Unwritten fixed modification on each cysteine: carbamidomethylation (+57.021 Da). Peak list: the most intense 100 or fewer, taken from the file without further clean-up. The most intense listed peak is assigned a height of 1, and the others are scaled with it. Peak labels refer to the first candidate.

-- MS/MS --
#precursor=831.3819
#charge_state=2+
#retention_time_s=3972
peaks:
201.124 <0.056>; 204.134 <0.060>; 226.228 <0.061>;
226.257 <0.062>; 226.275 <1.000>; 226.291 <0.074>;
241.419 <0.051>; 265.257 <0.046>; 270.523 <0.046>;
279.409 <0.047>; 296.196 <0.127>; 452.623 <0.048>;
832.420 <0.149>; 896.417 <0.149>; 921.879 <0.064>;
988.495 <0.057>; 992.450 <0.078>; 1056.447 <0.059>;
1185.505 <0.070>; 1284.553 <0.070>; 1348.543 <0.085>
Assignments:
- 204.134: y2+ +GK
- 896.417: y8+
- 1056.447: y9+ +C
- 1185.505: y10+ +E
- 1348.543: y11+ +Y
- 201.124: b2+ +IS
- 832.420: y8-CH4SO+
- 992.450: y9-CH4SO+
- 1284.553: y11-CH4SO+
- 296.196: b3-H2O+
Peptide: ISIYECPSM[+15.9949]TM[+15.9949]LGK
How sure: fairly high
Modified residues: oxidation on M9 and oxidation on M11 | Formula: C70H116N16O24S3 | Precursor mass error: -1.1 ppm | Bond coverage: 6 of 13 | Source protein: Eukaryotic translation initiation factor 3 subunit B (CHLRE_03g190100v5, A8IRV6) | Position in protein: 350-363 | Taxon: Chlamydomonas reinhardtii | Measured neutral mass: 1660.749 Da

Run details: Species listed for the study: Synechocystis sp. PCC 6803 and Chlamydomonas reinhardtii. Digitonin lysis, anti-VIPP1 (Protein A Dynabeads) or anti-FLAG M2 immunoprecipitation, SDS-PAGE, in-gel reduction, alkylation and trypsin digestion; nano-LC C18 with Orbitrap Exploris 480 FAIMS DDA or Orbitrap Astral DIA. Experimental condition: extract: co-immunoprecipitation eluate, in-gel trypsin digest. The sample was digested using trypsin. Fragmented by HCD.